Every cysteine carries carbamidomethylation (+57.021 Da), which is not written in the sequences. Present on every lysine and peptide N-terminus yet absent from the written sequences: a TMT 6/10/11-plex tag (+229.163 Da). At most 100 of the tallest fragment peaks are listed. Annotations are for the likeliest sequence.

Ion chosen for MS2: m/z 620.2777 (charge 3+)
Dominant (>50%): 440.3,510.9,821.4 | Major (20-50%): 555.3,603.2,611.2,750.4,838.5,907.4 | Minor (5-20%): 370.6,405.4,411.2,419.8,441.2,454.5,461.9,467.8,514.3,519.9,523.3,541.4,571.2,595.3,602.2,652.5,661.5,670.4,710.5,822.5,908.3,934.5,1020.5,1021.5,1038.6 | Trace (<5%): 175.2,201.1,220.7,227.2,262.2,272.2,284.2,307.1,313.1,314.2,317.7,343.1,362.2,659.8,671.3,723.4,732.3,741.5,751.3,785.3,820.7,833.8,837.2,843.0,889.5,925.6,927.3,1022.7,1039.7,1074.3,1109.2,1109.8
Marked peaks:
343.1: y3
362.2: y7-H3PO4(2+)
411.2: y7(2+)
419.8: b5(2+)
440.3: y4
441.2: y4 13C
467.8: y8(2+)
510.9: b7-H2O(2+) or y9(2+)
514.3: b3-H3PO4
519.9: b7(2+)
523.3: y5-H3PO4
555.3: b8(2+)
571.2: b9-H3PO4(2+)
595.3: b3-NH3
603.2: y5-H2O
611.2: b9-H2O(2+) or b4-H3PO4
652.5: y6-H3PO4
661.5: b10-H3PO4(2+)
710.5: b10(2+)
732.3: y6-H2O
750.4: y6
751.3: y6 13C
821.4: y7
822.5: y7 13C
838.5: b5
907.4: b6-H2O
908.3: b6-H2O 13C
925.6: b6
934.5: y8
1020.5: b7-H2O
1038.6: b7
1039.7: b7 13C
Leading candidate: SNT[Phospho]PESIAET[Phospho]PPAR, 0.85 or S[Phospho]NTPESIAET[Phospho]PPAR, 0.15
Too few site-determining ions to place the modification firmly.
PTMs: phosphorylation on T3 and phosphorylation on T10
Molecular formula: C69[13C]4H122N19[15N]O32P2
Calculated mass: 1857.8114 Da
Explained intensity: 83%
Cleavages seen: 6 of 13
Protein's organism: Homo sapiens
Neutral mass: 1857.811 Da

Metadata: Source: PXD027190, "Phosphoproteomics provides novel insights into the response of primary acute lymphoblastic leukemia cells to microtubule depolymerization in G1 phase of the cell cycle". Biological source: Homo sapiens. The study asks which protein expression and phosphorylation changes follow microtubule depolymerization by vincristine in G1-phase primary acute lymphoblastic leukemia cells. Elutriated G1 cells were treated with vehicle or vincristine for 12 h, with or without palbociclib pretreatment to block death induction, in biological triplicate and measured by TMT-multiplexed phosphoproteomics and total proteomics. RIPA lysis, FASP trypsin/LysC digestion, TMT10-plex labelling, TiO2 and Fe-NTA phosphopeptide enrichment, basic pH RP fractionation into 18 super-fractions, nanoLC C18, Orbitrap Fusion Lumos SPS-MS3. Proteins were cut into peptides with trypsin. For these measurements the instrument was Orbitrap Fusion Lumos. Fragments were measured at unit resolution, so match them within 0.5 m/z.